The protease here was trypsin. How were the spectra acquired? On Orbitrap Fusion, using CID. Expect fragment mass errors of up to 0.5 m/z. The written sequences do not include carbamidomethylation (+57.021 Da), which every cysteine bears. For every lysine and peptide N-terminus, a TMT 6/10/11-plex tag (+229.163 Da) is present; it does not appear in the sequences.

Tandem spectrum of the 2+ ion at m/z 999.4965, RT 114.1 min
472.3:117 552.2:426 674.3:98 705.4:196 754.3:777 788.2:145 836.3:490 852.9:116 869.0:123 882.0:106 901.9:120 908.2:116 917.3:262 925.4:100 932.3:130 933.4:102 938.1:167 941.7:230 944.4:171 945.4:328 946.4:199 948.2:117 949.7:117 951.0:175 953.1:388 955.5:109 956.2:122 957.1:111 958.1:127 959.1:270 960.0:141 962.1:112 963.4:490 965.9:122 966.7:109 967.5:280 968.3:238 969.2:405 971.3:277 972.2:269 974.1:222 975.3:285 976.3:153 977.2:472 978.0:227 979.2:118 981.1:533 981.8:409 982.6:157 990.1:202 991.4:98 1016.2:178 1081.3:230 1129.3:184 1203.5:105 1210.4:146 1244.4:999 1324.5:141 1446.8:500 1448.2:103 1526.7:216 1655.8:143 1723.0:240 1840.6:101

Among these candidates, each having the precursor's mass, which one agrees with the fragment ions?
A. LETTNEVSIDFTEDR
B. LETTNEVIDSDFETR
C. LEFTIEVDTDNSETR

The answer is B. Matched b and y ion counts: 11 for A, 18 for B and 5 for C.

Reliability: 0.99
Peak identities:
472.3,b2
552.2,y4
674.3,b4
754.3,y6
788.2,b5
917.3,b6
1081.3,y9
1210.4,y10
1244.4,b9
1324.5,y11
1446.8,b11
1526.7,y13
1655.8,y14
1723.0,b13